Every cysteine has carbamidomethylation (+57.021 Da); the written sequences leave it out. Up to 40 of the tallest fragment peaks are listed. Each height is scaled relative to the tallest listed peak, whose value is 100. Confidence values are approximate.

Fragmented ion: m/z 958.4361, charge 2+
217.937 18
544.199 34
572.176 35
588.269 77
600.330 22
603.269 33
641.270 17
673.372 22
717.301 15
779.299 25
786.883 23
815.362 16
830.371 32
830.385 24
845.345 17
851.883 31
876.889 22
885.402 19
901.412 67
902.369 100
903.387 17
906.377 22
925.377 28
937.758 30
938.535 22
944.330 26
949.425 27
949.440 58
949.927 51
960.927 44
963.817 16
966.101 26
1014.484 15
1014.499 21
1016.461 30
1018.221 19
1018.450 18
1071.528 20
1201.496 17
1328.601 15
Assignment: NTEKEDLALGPCPCPSK - 90%
Molecular formula: C79H130N22O29S2; Intensity explained: 43%; Bond coverage: 7 of 16; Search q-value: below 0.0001
Ions assigned: 902.369 = y8, 588.269 = y5, 901.412 = b8, 949.440 = p-18^2, 949.927 = p-17^2, 830.385 = b7, 876.889 = b16-17^2, 1014.499 = b9, 1071.528 = b10, 885.402 = b16^2, 845.345 = y7, 717.301 = b6, 1328.601 = b12

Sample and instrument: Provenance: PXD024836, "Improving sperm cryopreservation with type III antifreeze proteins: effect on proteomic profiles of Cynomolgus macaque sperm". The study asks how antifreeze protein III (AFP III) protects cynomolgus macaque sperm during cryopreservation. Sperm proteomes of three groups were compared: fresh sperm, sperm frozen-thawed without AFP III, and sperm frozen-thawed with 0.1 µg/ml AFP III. The digestion used trypsin. Data acquired on timsTOF Pro.